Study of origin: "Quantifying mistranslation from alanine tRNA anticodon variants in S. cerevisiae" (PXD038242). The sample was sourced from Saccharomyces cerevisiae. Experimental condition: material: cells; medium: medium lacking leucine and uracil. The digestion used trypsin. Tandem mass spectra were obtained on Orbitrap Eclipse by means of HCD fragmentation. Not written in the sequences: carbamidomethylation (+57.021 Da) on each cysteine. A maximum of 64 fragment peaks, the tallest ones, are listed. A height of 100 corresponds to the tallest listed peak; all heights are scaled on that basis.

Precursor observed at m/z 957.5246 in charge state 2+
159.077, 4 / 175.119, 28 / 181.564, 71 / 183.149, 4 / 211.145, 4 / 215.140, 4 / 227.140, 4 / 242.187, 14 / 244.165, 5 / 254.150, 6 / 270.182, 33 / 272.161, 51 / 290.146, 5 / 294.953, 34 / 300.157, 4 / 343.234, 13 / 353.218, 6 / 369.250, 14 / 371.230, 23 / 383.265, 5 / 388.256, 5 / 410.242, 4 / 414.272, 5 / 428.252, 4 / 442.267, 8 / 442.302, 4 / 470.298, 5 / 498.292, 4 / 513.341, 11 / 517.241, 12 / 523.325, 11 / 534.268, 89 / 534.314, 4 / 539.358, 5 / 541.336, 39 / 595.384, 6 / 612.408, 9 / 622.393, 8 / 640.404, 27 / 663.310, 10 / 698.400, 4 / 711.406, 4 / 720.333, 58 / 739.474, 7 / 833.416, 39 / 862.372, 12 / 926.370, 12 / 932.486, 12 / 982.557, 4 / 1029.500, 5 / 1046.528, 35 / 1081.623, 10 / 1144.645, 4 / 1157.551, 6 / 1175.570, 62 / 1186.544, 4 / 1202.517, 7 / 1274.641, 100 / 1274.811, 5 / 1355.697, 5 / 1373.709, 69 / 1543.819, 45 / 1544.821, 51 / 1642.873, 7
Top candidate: TGLVK(ac)VVENVLGEPFDR
Probability: 0.99
PTMs: acetylation on K5
Formula: C86H140N22O27
Share of listed intensity explained: 81%
Cleavages seen: 14 of 16
Protein: U3 small nucleolar RNA-associated protein 10 (UTP10, P42945)
Ions assigned: y11 = 1274.641; y4 = 534.268; y12 = 1373.709; y10 = 1175.570; y6 = 720.333; y13 isotope = 1544.821; b3 = 272.161; y13 = 1543.819; b5 = 541.336; y7 = 833.416; y9 = 1046.528; internal VK(ac) = 270.182; y1 = 175.119; b6 = 640.404; b4 = 371.230; internal VK(ac)-CO = 242.187; internal VK(ac)V = 369.250; a4 = 343.234; y8 = 932.486; y4-NH3 = 517.241; a5 = 513.341; b5-H2O = 523.325; b10 = 1081.623; y5 = 663.310; a6 = 612.408; b6-H2O = 622.393; b7 = 739.474; y14 = 1642.873; y10-H2O = 1157.551; b3-H2O = 254.150; b4-H2O = 353.218; a3 = 244.165; internal LVK(ac) = 383.265; y2 = 290.146; y9-NH3 = 1029.500; y12-H2O = 1355.697; b9 = 982.557; b2 = 159.077; internal K(ac)VVE = 498.292; internal LGE = 300.157